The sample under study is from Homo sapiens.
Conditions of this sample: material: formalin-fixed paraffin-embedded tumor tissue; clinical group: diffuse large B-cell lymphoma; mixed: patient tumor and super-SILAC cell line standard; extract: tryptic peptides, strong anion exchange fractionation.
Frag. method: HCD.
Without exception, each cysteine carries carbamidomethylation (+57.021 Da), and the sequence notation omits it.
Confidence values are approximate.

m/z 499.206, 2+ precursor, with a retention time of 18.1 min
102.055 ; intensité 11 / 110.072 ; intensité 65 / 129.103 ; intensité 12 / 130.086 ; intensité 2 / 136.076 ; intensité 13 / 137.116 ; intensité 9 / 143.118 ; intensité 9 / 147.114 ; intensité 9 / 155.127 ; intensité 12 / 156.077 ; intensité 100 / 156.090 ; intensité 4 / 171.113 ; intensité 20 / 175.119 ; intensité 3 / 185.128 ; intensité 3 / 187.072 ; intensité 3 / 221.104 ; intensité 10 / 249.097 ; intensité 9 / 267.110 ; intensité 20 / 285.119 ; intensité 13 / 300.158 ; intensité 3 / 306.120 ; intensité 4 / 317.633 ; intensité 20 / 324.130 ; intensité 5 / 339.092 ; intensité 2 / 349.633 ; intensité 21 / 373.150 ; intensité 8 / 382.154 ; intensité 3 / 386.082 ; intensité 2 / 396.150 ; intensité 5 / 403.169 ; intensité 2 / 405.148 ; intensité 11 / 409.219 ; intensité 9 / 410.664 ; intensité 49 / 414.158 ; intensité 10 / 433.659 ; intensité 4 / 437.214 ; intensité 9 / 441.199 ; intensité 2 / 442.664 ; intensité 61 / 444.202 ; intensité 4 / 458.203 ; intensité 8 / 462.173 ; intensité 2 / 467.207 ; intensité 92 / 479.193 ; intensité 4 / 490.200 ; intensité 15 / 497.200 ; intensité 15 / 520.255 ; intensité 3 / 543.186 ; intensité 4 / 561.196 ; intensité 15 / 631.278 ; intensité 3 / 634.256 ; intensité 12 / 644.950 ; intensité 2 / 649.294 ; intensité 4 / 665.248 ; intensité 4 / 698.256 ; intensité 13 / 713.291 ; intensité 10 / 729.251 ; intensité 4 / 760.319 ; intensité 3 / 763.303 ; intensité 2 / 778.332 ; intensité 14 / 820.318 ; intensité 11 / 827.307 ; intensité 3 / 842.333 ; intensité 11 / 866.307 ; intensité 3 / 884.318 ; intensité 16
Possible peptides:
1. IGEHM(ox)EEH	high, 99%
Mods: oxidation on M5
Elemental formula: C40H60N12O16S
Calculated mass: 996.3971 Da
Intensity explained: 83%
Cleavages seen: 7 of 7
Organism: Homo sapiens
Precursor neutral mass: 996.397 Da
Order taken from the database: none
Matched peaks: 102.055 (imm. E), 110.072 (imm. H), 143.118 (a2), 156.077 (y1), 171.113 (b2), 187.072 (int. GE), 267.110 (y2-H2O), 285.119 (y2), 300.158 (b3), 306.120 (int. GEH-H2O), 317.633 (y5-CH4SO 2+), 324.130 (int. GEH), 349.633 (y5 2+), 396.150 (y3-H2O), 405.148 (y6-H2O 2+), 409.219 (a4), 410.664 (y7-CH4SO 2+), 414.158 (y3), 433.659 (y7-H2O 2+), 437.214 (b4), 442.664 (y7 2+), 467.207 (parent-CH4SO 2+), 490.200 (parent-H2O 2+), 497.200 (y4-CH4SO), 520.255 (b5-CH4SO), 543.186 (y4-H2O), 561.196 (y4), 634.256 (y5-CH4SO), 649.294 (b6-CH4SO), 698.256 (y5), 713.291 (b6), 763.303 (y6-CH4SO), 778.332 (b7-CH4SO), 820.318 (y7-CH4SO), 842.333 (b7), 866.307 (y7-H2O), 884.318 (y7)